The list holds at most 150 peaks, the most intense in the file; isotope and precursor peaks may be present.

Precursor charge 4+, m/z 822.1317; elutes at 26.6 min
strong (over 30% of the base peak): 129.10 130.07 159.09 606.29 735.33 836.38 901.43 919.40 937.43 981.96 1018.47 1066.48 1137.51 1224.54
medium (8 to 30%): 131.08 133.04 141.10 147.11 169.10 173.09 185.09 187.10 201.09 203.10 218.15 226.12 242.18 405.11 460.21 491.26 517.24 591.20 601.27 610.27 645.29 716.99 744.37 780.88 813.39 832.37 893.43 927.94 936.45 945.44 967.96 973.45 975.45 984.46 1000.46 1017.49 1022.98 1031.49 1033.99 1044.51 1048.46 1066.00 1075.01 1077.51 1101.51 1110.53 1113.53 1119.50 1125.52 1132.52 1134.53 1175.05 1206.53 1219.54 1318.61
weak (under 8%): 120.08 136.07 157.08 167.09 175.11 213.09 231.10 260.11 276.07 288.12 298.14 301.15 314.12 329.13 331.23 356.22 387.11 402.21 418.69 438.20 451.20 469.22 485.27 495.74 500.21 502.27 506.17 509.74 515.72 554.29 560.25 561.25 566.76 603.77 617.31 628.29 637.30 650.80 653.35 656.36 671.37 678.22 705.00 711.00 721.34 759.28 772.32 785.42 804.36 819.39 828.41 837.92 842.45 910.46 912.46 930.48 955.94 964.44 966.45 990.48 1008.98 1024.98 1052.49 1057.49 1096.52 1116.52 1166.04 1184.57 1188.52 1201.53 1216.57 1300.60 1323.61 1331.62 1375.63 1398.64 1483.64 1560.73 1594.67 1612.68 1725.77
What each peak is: y1 +K at 147.11; y2 +A at 218.15; y3 +I at 331.23; y4 +C(cam) at 491.26; y5 +D at 606.29; y6 +E at 735.33; y7 +T at 836.38; y7^2 at 418.69; y8 +T at 937.43; y8^2 at 469.22; y9 +E at 1066.48; y10 +A at 1137.51; y11 +S at 1224.54; y12 +V at 1323.61; y13 +C(cam) at 1483.64; y14 +E at 1612.68; y15 +I at 1725.77; y16^2 +K(cam) at 955.94; y17^2 +G at 984.46; y18^2 +V at 1033.99; y19^2 +S at 1077.51; y20^2 +N at 1134.53; b6 at 832.37; b7 +S at 919.40; b8 +V at 1018.47; b8^2 at 509.74; b9 +N at 1132.52; b9^2 at 566.76; b10 +S at 1219.54; b10^2 at 610.27; b11 +V at 1318.61; b12 +G at 1375.63; b13^2 +K(cam) at 780.88; b16^2 +IEC(cam) at 981.96; b17^2 +V at 1031.49; b18^2 +S at 1075.01; b19^2 +A at 1110.53; b20^2 +E at 1175.05; y8-H2O^2 at 460.21; y9-H2O at 1048.46; y10-H2O at 1119.50; y10-H2O^2 at 560.25; y11-H2O at 1206.53; y11-H2O^2 at 603.77; y14-H2O at 1594.67; y17-H2O^2 at 975.45; y18-H2O^2 at 1024.98; y20-H2O^2 at 1125.52; b4-NH3 at 500.21; b8-H2O at 1000.46; b10-H2O at 1201.53; b10-H2O^2 at 601.27; b11-H2O at 1300.60; b11-H2O^2 at 650.80; b14-H2O^2 at 828.41; b15-NH3^2 at 893.43; b16-NH3^2 at 973.45; b17-NH3^2 at 1022.98; b18-H2O^2 at 1066.00; b19-H2O^2 at 1101.51; b20-H2O^2 at 1166.04; b21-H2O^2 at 1216.57; b23-H2O^2 at 1331.62; internal-AE-CO at 173.09; internal-TT-CO at 175.11; internal-TT-H2O at 185.09; internal-AE at 201.09; internal-TT at 203.10; internal-ET at 231.10; internal-C(cam)D at 276.07; internal-SAE at 288.12; internal-SVN at 301.15; internal-C(cam)DE at 405.11; internal-GK(cam)IE at 485.27; imm(C(cam)) at 133.04; imm(W) at 159.09
Leading candidate: LKC(cam)DEWSVNSVGK(cam)IEC(cam)VSAETTEDC(cam)IAK
Posterior probability: 70%
Lower-ranked matches: none in contention

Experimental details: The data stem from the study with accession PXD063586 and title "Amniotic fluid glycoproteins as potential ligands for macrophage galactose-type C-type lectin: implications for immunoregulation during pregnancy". Source organism: Homo sapiens. Conditions of this sample: material: amniotic fluid. The digestion used trypsin. The instrument was Orbitrap Exploris 480.